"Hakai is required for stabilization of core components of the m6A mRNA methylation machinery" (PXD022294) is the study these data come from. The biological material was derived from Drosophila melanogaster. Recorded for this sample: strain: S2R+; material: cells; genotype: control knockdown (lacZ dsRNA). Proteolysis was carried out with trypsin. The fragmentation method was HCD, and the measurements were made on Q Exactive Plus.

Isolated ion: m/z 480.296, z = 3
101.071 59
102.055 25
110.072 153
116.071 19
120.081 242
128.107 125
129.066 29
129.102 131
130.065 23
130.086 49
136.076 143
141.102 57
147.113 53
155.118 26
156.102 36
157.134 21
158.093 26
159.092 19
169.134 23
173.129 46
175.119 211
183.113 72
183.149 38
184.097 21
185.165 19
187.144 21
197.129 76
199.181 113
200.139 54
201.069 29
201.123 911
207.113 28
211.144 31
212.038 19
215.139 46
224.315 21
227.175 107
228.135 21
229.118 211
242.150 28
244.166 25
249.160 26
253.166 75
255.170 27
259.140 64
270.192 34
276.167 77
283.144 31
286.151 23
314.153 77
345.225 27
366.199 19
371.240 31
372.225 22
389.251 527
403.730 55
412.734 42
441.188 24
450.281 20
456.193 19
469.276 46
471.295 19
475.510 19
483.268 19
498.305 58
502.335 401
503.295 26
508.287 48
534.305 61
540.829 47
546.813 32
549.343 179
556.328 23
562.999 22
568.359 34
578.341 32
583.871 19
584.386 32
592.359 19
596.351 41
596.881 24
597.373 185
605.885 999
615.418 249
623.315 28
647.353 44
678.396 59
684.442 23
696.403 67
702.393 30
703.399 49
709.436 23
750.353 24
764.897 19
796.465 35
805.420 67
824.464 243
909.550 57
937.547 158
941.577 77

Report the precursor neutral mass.
A neutral mass of 1437.866 Da follows from (m/z − 1.00728) × 3.

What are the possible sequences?
DLLRPTQLIITR, probability 99%

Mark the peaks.
| m/z | ion |
|---|---|
| 605.885 | y10 2+ |
| 201.123 | a2 |
| 389.251 | y3 |
| 502.335 | y4 |
| 615.418 | y5 |
| 824.464 | b7 |
| 229.118 | b2 |
| 175.119 | y1 |
| 597.373 | y10-NH3 2+ |
| 549.343 | y9 2+ |
| 937.547 | b8 |
| 199.181 | internal LL-CO |
| 227.175 | internal LL |
| 276.167 | y2 |
| 941.577 | y8 |
| 197.129 | internal IT-H2O |
| 696.403 | b6 |
| 259.140 | y2-NH3 |
| 678.396 | b6-H2O |
| 101.071 | imm. Q |
| 498.305 | b4 |
| 909.550 | a8 |
| 403.730 | b7-H2O 2+ |
| 540.829 | y9-NH3 2+ |
| 469.276 | b8 2+ |
| 215.139 | internal IT |
| 412.734 | b7 2+ |
| 796.465 | a7 |
| 270.192 | internal LR |
| 371.240 | y3-H2O |
| 242.150 | internal QL |
| 158.093 | y1-NH3 |
| 596.881 | y10-H2O 2+ |
| 372.225 | y3-NH3 |
| 187.144 | internal IT-CO |
| 483.268 | internal RPTQ |
| 471.295 | y8 2+ |

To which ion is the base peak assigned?
mz=605.885; ion=y10 2+; description=the last 10 residues (LRPTQLIITR), charge 2+

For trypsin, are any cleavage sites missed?
Missed cleavages: none.

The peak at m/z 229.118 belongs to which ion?
At m/z 229.118: b2, corresponding to the first 2 residues (DL), charge 1+.

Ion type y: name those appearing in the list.
y1, y2, y3, y4, y5, y8, y9 and y10.